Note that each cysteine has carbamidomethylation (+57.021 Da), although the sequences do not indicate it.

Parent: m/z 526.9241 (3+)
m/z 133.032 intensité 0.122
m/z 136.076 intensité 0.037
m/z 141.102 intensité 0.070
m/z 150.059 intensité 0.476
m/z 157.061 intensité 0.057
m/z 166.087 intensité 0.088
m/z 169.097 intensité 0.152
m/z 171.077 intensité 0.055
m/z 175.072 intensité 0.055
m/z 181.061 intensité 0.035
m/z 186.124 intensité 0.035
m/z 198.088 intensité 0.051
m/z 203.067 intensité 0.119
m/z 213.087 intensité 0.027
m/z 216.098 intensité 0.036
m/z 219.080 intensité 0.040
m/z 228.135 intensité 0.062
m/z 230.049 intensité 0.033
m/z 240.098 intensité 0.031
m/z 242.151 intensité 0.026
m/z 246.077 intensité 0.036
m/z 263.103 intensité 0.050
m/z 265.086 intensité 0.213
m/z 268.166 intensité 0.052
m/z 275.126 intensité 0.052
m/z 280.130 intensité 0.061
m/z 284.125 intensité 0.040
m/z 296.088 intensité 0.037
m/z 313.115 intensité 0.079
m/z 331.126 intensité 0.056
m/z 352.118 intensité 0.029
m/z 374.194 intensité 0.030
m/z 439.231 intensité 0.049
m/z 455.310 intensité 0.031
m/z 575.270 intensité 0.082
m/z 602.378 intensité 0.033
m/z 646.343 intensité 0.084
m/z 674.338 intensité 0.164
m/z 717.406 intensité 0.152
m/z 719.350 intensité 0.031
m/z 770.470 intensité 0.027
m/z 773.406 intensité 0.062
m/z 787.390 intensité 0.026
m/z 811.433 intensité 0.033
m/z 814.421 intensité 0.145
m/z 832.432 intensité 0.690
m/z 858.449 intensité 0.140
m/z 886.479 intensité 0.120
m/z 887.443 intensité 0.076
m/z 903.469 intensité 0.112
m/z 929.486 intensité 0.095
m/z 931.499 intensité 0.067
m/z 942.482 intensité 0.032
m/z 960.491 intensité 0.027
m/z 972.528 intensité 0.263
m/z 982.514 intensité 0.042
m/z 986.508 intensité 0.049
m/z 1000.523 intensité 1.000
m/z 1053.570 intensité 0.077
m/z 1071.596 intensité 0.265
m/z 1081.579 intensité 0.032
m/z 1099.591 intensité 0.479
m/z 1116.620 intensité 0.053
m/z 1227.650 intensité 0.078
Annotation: 141.102 = internal-PA-CO, 150.059 = y1, 169.097 = internal-PA, 175.072 = internal-SD-CO, 198.088 = internal-QS-H2O, 203.067 = internal-SD, 213.087 = internal-DP, 216.098 = internal-QS, 228.135 = internal-VQ, 263.103 = internal-FD, 265.086 = y2, 268.166 = internal-PAV, 284.125 = internal-DPA, 313.115 = internal-QSD-H2O, 331.126 = internal-QSD, 352.118 = y3, 455.310 = b4, 602.378 = b5, 717.406 = b6, 814.421 = b7-H2O, 832.432 = b7, 929.486 = b8, 972.528 = a9, 982.514 = b9-H2O, 1000.523 = b9, 1071.596 = a10, 1081.579 = b10-H2O, 1099.591 = b10, 1227.650 = b11
Shortlist:
* IGRKFDDPAVQSDM, 0.99
Modifications: none | Calculated monoisotopic mass: 1577.7508 Da | Explained intensity: 70% | Cleavages seen: 10 of 13 | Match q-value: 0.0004 | Protein: Heat shock protein hsp-1 (hsp-1, P09446) | Protein's organism: Caenorhabditis elegans

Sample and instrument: Species sampled: Caenorhabditis elegans. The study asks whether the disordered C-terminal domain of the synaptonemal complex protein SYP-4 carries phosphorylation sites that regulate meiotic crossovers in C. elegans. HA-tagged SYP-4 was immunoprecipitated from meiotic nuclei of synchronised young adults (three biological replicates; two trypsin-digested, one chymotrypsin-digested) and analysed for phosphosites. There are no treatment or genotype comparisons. Recorded for this sample: strain: syp-4::ha(ie29); gfp::cosa-1(meIs8); genotype: HA-tagged SYP-4, GFP-tagged COSA-1; material: meiotic nuclei from germline; time: young adult (48 hours after L1); medium: peptone-enriched nematode growth medium with E. coli OP50; treatment: bait: anti-HA antibody (SYP-4::HA); extract: anti-HA immunoprecipitation, in-gel digestion. Protease used: chymotrypsin.